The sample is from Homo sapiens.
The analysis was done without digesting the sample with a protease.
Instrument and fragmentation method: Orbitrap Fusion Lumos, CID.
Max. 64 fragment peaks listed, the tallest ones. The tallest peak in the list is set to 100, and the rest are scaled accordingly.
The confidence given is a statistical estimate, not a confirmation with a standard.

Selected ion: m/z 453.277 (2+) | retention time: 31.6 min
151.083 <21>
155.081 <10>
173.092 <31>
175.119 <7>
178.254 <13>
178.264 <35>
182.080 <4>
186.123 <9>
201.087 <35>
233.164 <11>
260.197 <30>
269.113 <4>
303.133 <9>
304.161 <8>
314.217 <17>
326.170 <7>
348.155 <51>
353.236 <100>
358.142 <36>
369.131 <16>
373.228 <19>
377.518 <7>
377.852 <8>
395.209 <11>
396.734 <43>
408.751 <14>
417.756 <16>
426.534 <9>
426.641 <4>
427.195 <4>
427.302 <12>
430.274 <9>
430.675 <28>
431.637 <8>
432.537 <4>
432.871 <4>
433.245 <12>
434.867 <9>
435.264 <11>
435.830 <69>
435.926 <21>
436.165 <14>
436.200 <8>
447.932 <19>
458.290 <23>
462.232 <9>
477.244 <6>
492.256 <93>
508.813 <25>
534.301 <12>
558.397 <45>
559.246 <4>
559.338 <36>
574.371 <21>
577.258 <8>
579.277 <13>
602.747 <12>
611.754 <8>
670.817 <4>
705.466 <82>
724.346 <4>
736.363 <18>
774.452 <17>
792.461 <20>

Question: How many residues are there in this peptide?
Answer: A total of 8 residues.

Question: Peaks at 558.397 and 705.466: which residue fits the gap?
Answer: The gap amounts to 147.069; the matching residue is phenylalanine (F) at residue mass 147.068.

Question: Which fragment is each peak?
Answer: y2 (260.197), y5 (558.397), y6 (705.466), y6^2+ (353.236), y7^2+ (417.756), b2 (201.087), b3 (348.155), b7 (774.452), y4-H2O (427.302), y7-H2O^2+ (408.751), a2 (173.092), internal GKK (314.217)

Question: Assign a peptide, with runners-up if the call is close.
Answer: AEFIGKKL
Confidence: firm

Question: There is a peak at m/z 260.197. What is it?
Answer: m/z 260.197, ion y2, the last 2 residues (KL), charge 1+.

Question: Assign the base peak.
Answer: The ion y6^2+ accounts for m/z 353.236: the last 6 residues (FIGKKL), charge 2+.